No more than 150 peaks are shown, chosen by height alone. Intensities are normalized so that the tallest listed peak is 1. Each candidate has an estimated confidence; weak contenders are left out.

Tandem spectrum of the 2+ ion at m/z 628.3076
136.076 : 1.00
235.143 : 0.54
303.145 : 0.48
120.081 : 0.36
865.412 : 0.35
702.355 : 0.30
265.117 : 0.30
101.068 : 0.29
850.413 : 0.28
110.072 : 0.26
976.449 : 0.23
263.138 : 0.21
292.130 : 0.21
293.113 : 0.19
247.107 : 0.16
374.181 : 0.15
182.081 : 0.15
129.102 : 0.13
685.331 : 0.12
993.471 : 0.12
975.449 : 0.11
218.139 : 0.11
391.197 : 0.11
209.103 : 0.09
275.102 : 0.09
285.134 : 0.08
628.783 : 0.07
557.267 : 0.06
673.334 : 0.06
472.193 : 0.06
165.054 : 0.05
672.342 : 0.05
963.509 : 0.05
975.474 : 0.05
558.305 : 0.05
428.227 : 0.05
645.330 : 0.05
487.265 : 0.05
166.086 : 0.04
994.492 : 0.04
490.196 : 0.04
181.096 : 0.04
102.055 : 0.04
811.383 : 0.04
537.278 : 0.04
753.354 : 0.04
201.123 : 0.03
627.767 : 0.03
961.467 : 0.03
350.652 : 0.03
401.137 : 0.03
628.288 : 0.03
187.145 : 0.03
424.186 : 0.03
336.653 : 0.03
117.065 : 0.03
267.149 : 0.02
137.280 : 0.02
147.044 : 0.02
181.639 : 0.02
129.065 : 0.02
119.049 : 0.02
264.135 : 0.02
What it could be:
* VYQYGSALAHF - 0.99
Mods: none; Calculated monoisotopic mass: 1254.6033 Da; Matched intensity: 61%; Neutral mass: 1254.601 Da
Explained peaks: 166.086 (y1); 303.145 (y2); 374.181 (y3); 487.265 (y4); 558.305 (y5); 645.330 (y6); 702.355 (y7); 865.412 (y8); 993.471 (y9); 263.138 (b2); 391.197 (b3); 285.134 (y2-H2O); 975.474 (y9-H2O); 976.449 (y9-NH3); 235.143 (a2); 209.103 (internal-AH); 264.135 (internal-YQ-CO); 292.130 (internal-YQ); 110.072 (immonium H); 120.081 (immonium F); 136.076 (immonium Y)

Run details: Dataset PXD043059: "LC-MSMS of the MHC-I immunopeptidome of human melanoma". Biological source: Homo sapiens. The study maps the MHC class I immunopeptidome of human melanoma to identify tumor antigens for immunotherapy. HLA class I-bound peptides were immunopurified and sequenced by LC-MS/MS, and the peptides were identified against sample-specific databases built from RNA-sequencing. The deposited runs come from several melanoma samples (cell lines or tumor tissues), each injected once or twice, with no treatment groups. Experimental condition: extract: MHC class I immunoprecipitated peptides. Data were acquired on peptides that had not been treated with a protease. Note that the instrument was orbitrap.